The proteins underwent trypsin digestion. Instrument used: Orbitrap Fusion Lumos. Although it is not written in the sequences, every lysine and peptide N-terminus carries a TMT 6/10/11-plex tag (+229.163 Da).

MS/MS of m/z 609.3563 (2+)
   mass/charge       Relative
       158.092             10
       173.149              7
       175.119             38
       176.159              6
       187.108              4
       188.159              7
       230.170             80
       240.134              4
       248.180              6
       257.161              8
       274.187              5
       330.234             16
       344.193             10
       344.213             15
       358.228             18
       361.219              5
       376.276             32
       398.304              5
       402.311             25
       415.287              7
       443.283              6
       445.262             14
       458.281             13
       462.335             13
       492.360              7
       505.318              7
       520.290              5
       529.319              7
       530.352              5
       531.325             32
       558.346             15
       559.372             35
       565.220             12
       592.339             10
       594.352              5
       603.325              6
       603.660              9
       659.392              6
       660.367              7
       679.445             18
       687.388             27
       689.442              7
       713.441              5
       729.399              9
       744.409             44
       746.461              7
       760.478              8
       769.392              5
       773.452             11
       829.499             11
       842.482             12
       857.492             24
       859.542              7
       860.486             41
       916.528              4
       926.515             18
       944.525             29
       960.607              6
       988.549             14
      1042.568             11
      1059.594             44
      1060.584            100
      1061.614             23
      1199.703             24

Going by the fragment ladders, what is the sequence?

Precursor at m/z 609.3563 and 2+, hence neutral mass 1216.698 Da.

We read the y series from the C-terminus, starting from water plus a proton (19.018):
y1 175.119: +156.101 = R
y2 274.187: +99.068 = V
y3 361.219: +87.032 = S
y5 531.325: +170.106 = a gap consistent with A + V, or G + L/I
y6 660.367: +129.042 = E
y7 773.452: +113.085 = L/I
y8 860.486: +87.034 = S
MH+ - last y ion: 357.22 = Q with the terminal +229.16

Reading the b ions from the N-terminus, with a proton (1.007) as the start:
b1 358.228: +357.221 = Q with the terminal +229.16
b2 445.262: +87.034 = S
b3 558.346: +113.084 = L/I
b4 687.388: +129.042 = E
b5 744.409: +57.021 = G
b6 857.492: +113.083 = L/I
b7 944.525: +87.033 = S
From the last b ion to the whole peptide (MH+ - H2O): 255.17 = a gap consistent with R + V

This spectrum was matched to QSLEGLSVR, which has a computed mass of 1216.698 Da. The masses do not tell L from I, so that choice is not read from the ladders.

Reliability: firm
Marked peaks: y1 +R 175.12; y2 +V 274.19; y3 +S 361.22; y5 +GL 531.33; y6 +E 660.37; y7 +L 773.45; y8 +S 860.49; b1 +Q 358.23; b2 +S 445.26; b3 +L 558.35; b4 +E 687.39; b5 +G 744.41; b6 +L 857.49; b7 +S 944.53; y1-17 158.09; y2-17 257.16; y3-17 344.19; b7-18 926.52; a1 330.23; a3 530.35; a4 659.39; a6 829.50; a7 916.53; whole tag 230.17